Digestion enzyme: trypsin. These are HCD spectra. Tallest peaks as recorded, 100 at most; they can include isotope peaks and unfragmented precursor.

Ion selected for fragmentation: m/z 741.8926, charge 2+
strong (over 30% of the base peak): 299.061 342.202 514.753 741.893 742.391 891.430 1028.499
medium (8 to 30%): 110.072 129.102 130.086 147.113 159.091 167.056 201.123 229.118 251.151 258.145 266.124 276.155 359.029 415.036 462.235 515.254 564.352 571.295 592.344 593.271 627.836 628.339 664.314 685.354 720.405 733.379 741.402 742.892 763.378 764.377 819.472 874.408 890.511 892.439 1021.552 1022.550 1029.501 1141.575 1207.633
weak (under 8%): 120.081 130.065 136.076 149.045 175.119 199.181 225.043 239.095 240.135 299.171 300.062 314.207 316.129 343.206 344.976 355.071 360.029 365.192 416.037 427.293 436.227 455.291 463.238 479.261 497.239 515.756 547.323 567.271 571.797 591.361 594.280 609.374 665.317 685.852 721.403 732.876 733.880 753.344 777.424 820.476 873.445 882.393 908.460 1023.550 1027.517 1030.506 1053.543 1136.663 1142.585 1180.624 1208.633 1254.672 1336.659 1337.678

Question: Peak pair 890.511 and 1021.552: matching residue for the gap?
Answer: The gap is 131.041, which matches methionine (M), residue mass 131.040.

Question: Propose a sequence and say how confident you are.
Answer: LDILHQVAMWQ(+0.98)K
P(correct): 0.99
Lower-ranked matches: none in contention

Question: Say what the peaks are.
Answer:
m/z 741.893: precursor++
m/z 742.391: precursor++ isotope
m/z 1028.499: y8
m/z 514.753: y8++
m/z 342.202: b3
m/z 891.430: y7
m/z 1021.552: b9
m/z 890.511: b8
m/z 1029.501: y8 isotope
m/z 147.113: y1
m/z 742.892: precursor++ 2nd isotope
m/z 159.091: imm W
m/z 258.145: y2-H2O
m/z 763.378: y6
m/z 129.102: y1-H2O
m/z 720.405: b6
m/z 515.254: y8++ isotope
m/z 462.235: y3
m/z 592.344: b5
m/z 110.072: imm H
m/z 276.155: y2
m/z 229.118: b2
m/z 664.314: y5
m/z 874.408: y7-NH3
m/z 819.472: b7
m/z 627.836: y10++
m/z 130.086: y1-NH3
m/z 593.271: y4
m/z 685.354: y11++
m/z 892.439: y7 isotope
m/z 1141.575: y9
m/z 571.295: y9++
m/z 1022.550: b9 isotope
m/z 564.352: a5
m/z 251.151: LH internal
m/z 1207.633: b10
m/z 628.339: y10++ isotope
m/z 266.124: HQ internal
m/z 201.123: a2
m/z 733.379: precursor-NH3++
m/z 764.377: y6 isotope
m/z 685.852: y11++ isotope
m/z 1336.659: b11
m/z 1142.585: y9 isotope
m/z 1208.633: b10 isotope
m/z 571.797: y9++ isotope
m/z 314.207: a3
m/z 665.317: y5 isotope
m/z 316.129: WQ(+0.98) internal
m/z 343.206: b3 isotope
m/z 515.756: y8++ 2nd isotope
m/z 1030.506: y8 2nd isotope
m/z 721.403: b6 isotope
m/z 820.476: b7 isotope
m/z 463.238: y3 isotope
m/z 1254.672: y10
m/z 733.880: precursor-NH3++ isotope
m/z 427.293: a4
m/z 479.261: DILH internal
m/z 436.227: HQVA internal
m/z 455.291: b4
m/z 299.171: QVA internal
m/z 1023.550: b9 2nd isotope
m/z 365.192: HQV internal